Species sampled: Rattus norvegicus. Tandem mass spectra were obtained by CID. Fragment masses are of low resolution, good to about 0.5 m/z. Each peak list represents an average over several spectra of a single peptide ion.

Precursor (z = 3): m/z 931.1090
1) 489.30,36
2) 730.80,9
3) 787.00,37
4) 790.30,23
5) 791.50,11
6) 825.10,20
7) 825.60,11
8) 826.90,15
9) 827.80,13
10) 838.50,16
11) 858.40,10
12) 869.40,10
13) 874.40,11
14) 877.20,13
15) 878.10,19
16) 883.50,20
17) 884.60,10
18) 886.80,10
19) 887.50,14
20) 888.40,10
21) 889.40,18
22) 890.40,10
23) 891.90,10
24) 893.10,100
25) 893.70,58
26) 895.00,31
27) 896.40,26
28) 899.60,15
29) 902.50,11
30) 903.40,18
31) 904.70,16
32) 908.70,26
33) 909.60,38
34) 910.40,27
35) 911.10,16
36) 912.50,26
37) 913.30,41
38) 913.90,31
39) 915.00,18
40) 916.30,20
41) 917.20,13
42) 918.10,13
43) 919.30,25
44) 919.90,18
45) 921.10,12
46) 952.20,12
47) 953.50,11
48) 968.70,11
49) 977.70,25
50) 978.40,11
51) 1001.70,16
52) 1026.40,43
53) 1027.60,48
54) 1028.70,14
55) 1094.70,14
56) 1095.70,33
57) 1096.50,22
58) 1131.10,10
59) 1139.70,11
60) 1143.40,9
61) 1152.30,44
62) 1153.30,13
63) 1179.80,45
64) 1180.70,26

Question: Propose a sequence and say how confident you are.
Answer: DGFNPAHVEAGLYGSHIHVWDWQR, confident, 99%

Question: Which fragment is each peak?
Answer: y23+++ at 893.10; y20++ at 1179.80; b21++ at 1152.30; y7+ at 1026.40; y15++ at 913.30; y20+++ at 787.00; y3+ at 489.30; y18++ at 1095.70; y16++ at 977.70; y5+ at 790.30; b17++ at 883.50; y6+ at 889.40; b8+ at 838.50; b19++ at 1001.70; b16++ at 826.90; b20++ at 1094.70; b18++ at 952.20; y8+ at 1139.70; y6+ iso1 at 890.40; y19++ at 1131.10

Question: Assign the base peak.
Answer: What appears at m/z 893.10 is y23+++, namely the last 23 residues (GFNPAHVEAGLYGSHIHVWDWQR), charge 3+.

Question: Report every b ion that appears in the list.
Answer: b8, b16, b17, b18, b19, b20 and b21.

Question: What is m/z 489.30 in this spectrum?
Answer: m/z 489.30, ion y3+, the last 3 residues (WQR), charge 1+.

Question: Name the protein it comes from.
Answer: Methanethiol oxidase (Selenbp1, Q8VIF7), residues 212 to 235.